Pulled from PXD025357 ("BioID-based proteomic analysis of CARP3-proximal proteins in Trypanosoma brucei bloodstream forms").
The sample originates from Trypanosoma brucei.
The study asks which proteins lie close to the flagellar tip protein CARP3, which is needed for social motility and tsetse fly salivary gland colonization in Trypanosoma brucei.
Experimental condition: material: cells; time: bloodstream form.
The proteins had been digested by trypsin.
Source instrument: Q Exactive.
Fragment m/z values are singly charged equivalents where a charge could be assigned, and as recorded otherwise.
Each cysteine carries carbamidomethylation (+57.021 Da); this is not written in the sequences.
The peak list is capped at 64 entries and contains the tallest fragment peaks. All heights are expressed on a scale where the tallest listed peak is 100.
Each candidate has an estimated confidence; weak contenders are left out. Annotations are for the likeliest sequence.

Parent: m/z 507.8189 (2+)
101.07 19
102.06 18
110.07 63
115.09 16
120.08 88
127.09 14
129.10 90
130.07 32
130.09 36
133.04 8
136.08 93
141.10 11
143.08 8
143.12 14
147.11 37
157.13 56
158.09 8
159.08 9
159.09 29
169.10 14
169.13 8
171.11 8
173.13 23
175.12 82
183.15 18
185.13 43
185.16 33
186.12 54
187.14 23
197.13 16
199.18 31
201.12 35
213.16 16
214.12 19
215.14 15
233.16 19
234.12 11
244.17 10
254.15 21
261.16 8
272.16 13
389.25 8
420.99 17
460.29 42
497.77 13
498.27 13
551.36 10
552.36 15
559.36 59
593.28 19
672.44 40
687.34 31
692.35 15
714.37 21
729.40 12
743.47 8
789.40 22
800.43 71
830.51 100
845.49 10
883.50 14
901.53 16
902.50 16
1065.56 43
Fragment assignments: y1 at 175.12, y3 at 389.25, y4 at 460.29, y5 at 559.36, y6 at 672.44, y7 at 743.47, y8 at 830.51, y9 at 901.53, b2 at 185.13, b3 at 272.16, y1-NH3 at 158.09, b3-H2O at 254.15, a2 at 157.13, a3 at 244.17
Putative peptide: LASALVAITR (99%)
Modifications: none
Elemental formula: C45H83N13O13
Theoretical neutral mass: 1013.6233 Da
Precursor mass error: -0.1 ppm
Protein: Nucleoporin (Tb10.6k15.1530, Q38A83)
Protein's organism: Trypanosoma brucei